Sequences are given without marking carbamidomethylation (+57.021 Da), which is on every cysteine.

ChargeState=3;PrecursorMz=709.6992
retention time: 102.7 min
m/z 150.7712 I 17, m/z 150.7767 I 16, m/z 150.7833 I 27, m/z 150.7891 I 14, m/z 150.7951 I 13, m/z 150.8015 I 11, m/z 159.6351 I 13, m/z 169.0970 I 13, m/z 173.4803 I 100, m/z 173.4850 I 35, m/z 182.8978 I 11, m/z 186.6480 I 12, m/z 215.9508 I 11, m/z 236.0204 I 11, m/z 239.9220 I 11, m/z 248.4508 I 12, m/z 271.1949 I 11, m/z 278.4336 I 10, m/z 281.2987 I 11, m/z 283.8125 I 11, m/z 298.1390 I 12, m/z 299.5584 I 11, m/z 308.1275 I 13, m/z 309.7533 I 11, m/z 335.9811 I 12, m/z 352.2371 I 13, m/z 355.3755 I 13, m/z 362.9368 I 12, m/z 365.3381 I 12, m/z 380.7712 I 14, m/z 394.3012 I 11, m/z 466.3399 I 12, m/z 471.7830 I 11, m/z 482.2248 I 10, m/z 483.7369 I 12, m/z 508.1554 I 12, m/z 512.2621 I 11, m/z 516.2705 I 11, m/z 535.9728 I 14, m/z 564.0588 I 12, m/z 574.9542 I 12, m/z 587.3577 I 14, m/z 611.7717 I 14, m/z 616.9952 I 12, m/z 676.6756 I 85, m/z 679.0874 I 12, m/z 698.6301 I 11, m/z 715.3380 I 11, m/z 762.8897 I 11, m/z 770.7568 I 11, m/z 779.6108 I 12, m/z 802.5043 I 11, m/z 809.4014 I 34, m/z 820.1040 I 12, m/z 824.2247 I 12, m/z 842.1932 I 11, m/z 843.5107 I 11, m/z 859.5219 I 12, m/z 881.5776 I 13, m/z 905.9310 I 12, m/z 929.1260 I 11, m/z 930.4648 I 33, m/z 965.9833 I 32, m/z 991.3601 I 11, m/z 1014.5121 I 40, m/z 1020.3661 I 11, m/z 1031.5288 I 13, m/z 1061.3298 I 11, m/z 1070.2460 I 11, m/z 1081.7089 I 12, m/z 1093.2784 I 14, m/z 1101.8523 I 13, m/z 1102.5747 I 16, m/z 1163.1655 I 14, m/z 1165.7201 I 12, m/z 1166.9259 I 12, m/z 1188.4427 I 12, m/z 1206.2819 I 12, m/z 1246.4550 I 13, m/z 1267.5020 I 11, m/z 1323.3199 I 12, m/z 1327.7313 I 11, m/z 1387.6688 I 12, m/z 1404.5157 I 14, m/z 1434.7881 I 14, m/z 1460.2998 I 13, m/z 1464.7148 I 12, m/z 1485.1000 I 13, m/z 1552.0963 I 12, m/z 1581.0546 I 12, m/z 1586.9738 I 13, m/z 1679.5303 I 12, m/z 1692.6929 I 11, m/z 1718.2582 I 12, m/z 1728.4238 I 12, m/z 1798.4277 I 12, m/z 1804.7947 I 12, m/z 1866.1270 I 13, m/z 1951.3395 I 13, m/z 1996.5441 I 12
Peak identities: y9 1031.5288, y9^2 516.2705, y10 1102.5747, y15^2 809.4014, y17^2 930.4648, y18^2 965.9833, y19^2 1014.5121, y19^3 676.6756, b17^2 905.9310
Best hit: VPAEISDALEAIKDNDEAVK, probability 0.90
Modifications: none | Calculated mass: 2126.0743 Da | Error: +0.7 ppm | Bonds covered: 7 of 19 | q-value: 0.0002 | From protein: methylenetetrahydrofolate reductase (NADH) (CHLRE_10g433600v5, A0A2K3DA10) | Location: 241-260 | Order not fixed by the main ion series: E4-I5, S6-E10, I12-E17, A18-K20

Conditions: The sample material stems from Chlamydomonas reinhardtii. The sample: material: soluble secretome of mating gametes; extract: SDS-PAGE gel slice, tryptic digest. Peptides were generated by digestion with trypsin. Spectra from Orbitrap Fusion, fragmentation method HCD.